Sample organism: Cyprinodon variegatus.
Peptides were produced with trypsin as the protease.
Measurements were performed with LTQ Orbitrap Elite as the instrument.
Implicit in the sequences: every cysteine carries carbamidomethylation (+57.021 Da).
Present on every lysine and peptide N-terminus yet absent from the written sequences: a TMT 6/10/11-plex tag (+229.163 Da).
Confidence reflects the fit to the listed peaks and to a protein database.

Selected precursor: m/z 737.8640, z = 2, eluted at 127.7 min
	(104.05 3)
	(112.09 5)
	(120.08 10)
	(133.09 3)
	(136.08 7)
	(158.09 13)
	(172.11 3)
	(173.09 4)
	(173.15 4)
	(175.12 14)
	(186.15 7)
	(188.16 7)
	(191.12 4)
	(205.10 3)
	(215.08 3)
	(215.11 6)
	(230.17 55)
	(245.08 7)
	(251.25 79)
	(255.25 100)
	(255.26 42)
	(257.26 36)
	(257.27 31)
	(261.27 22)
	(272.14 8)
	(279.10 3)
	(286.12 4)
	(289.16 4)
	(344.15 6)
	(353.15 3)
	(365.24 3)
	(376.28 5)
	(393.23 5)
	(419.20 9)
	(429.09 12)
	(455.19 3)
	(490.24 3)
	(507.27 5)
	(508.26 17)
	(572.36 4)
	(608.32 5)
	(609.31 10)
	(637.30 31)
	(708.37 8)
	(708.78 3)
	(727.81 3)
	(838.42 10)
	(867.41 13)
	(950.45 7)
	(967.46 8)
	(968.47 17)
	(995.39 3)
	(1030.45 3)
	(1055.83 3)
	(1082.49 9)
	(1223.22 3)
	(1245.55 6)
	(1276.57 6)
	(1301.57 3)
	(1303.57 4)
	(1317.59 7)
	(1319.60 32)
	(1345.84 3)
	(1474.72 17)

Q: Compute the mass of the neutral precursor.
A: That works out to 1473.713 Da: (m/z − 1.00728) × 2.

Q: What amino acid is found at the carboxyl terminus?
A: Arginine, i.e. R.

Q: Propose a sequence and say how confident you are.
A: YDEVMTAFGGR [high]

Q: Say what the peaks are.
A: [(175.12, "y1 +R"), (289.16, "y3 +GG"), (507.27, "y5 +AF"), (608.32, "y6 +T"), (838.42, "y8 +VM"), (967.46, "y9 +E"), (1082.49, "y10 +D"), (393.23, "b1 +Y"), (508.26, "b2 +D"), (637.30, "b3 +E"), (867.41, "b5 +VM"), (968.47, "b6 +T"), (158.09, "y1-NH3"), (215.11, "y2-NH3"), (272.14, "y3-NH3"), (419.20, "y4-NH3"), (950.45, "b6-H2O"), (365.24, "a1"), (609.31, "a3"), (1474.72, "p"), (344.15, "internal-DEV"), (104.05, "M immonium"), (112.09, "R-NH3 immonium"), (120.08, "F immonium"), (136.08, "Y immonium"), (230.17, "whole tag")]

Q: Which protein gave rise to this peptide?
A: 2-hydroxyacyl-CoA lyase 1 (A0A3Q2E3F3), residues 521 to 531.

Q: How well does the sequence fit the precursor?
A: The error is +0.6 ppm, given a calculated m/z of 737.8635.

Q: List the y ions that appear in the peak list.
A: y1, y3, y5, y6, y8, y9 and y10.